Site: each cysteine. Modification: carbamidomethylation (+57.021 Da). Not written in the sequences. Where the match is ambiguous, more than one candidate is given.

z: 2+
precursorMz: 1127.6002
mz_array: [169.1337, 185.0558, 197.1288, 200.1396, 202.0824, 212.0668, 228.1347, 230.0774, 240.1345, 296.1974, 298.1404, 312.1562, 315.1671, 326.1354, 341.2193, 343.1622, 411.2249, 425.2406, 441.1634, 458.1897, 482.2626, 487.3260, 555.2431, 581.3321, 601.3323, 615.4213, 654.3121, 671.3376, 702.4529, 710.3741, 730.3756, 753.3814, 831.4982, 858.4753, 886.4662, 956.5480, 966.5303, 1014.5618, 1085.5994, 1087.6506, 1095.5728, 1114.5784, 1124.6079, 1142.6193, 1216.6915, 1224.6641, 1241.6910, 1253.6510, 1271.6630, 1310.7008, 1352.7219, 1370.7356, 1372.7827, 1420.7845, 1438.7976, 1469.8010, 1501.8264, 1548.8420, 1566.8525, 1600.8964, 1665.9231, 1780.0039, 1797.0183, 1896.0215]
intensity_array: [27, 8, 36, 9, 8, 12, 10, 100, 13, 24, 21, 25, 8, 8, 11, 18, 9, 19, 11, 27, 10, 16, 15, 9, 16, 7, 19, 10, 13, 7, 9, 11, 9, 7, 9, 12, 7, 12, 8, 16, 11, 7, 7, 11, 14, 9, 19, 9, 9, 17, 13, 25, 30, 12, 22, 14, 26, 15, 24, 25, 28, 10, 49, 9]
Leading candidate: DNIDPVVEGVEKQESKKQVL (firm, 99%)
Formula: C97H164N26O35; Error: +0.3 ppm; Cleavages seen: 13 of 19; From protein: F-ATPase gamma subunit (CELE_Y69A2AR.18, Q95XJ0); Protein positions: 78-97; Observed mass: 2253.186 Da; Stretches of unproven order: D1-N2, G9-V10, K12-Q13, K17-L20
Peak assignments: b2 230.0774, y16 1797.0183, internal PV 197.1288, y12 1372.7827, b4 458.1897, internal PV-CO 169.1337, y13 1501.8264, internal DPV 312.1562, y14 1600.8964, internal PVV 296.1974, b6 654.3121, internal IDPV 425.2406, b3 343.1622, y4 487.3260, y9 1087.6506, b5 555.2431, y10 1216.6915, y6 702.4529, b2-H2O 212.0668, y3-H2O 341.2193, b4-NH3 441.1634, b7 753.3814, internal PVVEG 482.2626, y16-NH3 1780.0039, internal NI 228.1347, internal NI-CO 200.1396, y7 831.4982, internal DPVV 411.2249, internal PVVEGV 581.3321, b3-NH3 326.1354, a2 202.0824, a3 315.1671, y5 615.4213

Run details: Derived from Caenorhabditis elegans. Recorded for this sample: strain: syp-4::ha(ie29); gfp::cosa-1(meIs8); genotype: HA-tagged SYP-4, GFP-tagged COSA-1; material: meiotic nuclei from germline; time: young adult (48 hours after L1); medium: peptone-enriched nematode growth medium with E. coli OP50; treatment: bait: anti-HA antibody (SYP-4::HA); extract: anti-HA immunoprecipitation, in-gel digestion. Proteolysis: chymotrypsin.